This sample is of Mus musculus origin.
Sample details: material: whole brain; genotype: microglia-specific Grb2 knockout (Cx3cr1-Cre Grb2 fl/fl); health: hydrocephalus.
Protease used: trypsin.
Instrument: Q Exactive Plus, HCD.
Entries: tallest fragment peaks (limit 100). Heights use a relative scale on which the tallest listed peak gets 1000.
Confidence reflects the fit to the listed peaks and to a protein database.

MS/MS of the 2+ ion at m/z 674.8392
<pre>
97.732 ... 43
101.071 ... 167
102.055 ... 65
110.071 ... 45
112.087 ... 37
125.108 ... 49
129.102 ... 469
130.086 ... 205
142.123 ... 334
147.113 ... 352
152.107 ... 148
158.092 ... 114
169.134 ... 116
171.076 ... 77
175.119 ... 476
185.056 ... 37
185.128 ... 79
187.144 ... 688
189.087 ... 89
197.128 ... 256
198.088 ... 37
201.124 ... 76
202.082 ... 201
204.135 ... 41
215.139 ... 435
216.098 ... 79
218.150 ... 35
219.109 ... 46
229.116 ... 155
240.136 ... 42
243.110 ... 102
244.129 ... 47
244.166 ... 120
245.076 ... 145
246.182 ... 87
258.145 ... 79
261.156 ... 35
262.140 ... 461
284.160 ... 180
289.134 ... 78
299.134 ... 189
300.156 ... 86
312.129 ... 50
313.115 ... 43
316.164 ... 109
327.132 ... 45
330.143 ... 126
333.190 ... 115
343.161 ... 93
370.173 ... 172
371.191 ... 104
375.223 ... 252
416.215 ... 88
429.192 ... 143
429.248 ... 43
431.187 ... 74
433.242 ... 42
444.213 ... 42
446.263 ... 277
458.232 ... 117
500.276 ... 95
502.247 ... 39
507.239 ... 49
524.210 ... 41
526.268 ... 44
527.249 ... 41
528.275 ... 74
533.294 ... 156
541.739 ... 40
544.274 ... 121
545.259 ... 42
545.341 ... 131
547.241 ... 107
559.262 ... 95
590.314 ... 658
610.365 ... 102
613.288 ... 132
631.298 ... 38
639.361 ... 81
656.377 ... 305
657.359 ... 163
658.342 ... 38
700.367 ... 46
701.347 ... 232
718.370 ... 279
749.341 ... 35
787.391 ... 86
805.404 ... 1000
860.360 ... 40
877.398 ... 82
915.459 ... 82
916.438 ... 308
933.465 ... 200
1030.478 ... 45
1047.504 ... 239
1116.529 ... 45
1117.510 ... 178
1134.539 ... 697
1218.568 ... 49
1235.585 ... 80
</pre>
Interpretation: LTSNQSQGSALDK
Estimated confidence: 0.99
Modifications: none | Chemical formula: C54H93N17O23 | Share of listed intensity explained: 68% | Backbone bonds with an ion: 12 of 12 | Precursor neutral mass: 1347.664 Da | Residues the ladder does not order: none
Fragment matches: y1 at 147.113 | y2 at 262.140 | y3 at 375.223 | y4 at 446.263 | y5 at 533.294 | y6 at 590.314 | y7 at 718.370 | y8 at 805.404 | y9 at 933.465 | y10 at 1047.504 | y11 at 1134.539 | y12 at 1235.585 | b2 at 215.139 | b4 at 416.215 | b5 at 544.274 | b6 at 631.298 | y1-H2O at 129.102 | y1-NH3 at 130.086 | y2-H2O at 244.129 | y7-H2O at 700.367 | y7-NH3 at 701.347 | y8-H2O at 787.391 | y9-H2O at 915.459 | y9-NH3 at 916.438 | y9-H2O^2+ at 458.232 | y10-NH3 at 1030.478 | y11-H2O at 1116.529 | y11-NH3 at 1117.510 | y11-NH3^2+ at 559.262 | y12-NH3 at 1218.568 | b2-H2O at 197.128 | b3-H2O at 284.160 | b5-NH3 at 527.249 | b6-H2O at 613.288 | a2 at 187.144 | internal-TS-H2O at 171.076 | internal-AL at 185.128 | internal-TS at 189.087 | internal-QS-H2O at 198.088 | internal-LD-CO at 201.124 | internal-SN at 202.082 | internal-QS at 216.098 | internal-LD at 229.116 | internal-NQ at 243.110 | internal-ALD at 300.156 | internal-SNQ-H2O at 312.129 | internal-SNQ at 330.143 | internal-TSNQ at 431.187 | Imm-Q at 101.071